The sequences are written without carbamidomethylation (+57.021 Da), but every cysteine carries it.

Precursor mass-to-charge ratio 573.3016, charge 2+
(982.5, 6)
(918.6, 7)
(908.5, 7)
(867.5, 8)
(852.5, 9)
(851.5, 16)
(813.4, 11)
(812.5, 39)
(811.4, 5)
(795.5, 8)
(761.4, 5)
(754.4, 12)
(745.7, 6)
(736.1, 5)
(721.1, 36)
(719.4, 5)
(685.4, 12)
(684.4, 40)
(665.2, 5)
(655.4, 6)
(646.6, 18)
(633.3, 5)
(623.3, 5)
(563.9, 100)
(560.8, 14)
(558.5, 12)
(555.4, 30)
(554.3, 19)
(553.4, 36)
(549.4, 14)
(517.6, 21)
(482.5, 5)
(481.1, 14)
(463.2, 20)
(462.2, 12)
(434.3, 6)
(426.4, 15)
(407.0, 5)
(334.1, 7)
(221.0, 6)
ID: YGIQMPAFSK[+4.0251]
Reliability: 99%
Lower-ranked matches: none found
Monoisotopic mass: 1144.5889 Da
Error: -0.2 ppm
Protein: Ras GTPase-activating-like protein IQGAP1 (IQGAP1, P46940)
Residues: 192-201
Protein's organism: Homo sapiens
Marked peaks: y5 at 553.4; y6 at 684.4; y7 at 812.5; y7(2+) at 407.0; y8(2+) at 463.2; y9 at 982.5; b2 at 221.0; b3 at 334.1; b4 at 462.2; b7 at 761.4; a4 at 434.3; prec-H2O(2+) at 563.9; y6 isotope at 685.4; y7 isotope at 813.4

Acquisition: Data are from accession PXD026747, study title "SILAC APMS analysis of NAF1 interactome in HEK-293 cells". The specimen is from Homo sapiens. Digestion enzyme: trypsin. Which instrument? LTQ Orbitrap Elite. Fragment tolerance: 0.5 m/z.